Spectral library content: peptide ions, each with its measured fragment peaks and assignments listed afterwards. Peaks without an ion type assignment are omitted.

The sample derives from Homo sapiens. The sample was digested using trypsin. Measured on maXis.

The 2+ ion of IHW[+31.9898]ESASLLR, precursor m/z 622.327
(251.151;71) b2,
(356.136;80) internal HW[+31.9898],
(384.258;39) y3-NH3,
(401.287;53) y3,
(469.220;235) b3,
(488.322;38) y4,
(559.355;61) y5,
(598.271;67) b4,
(646.387;251) y6,
(775.433;320) y7,
(975.485;70) y8-H2O,
(993.496;1000) y8,
(1112.537;185) y9-H2O,
(1130.562;830) y9
How sure: 90%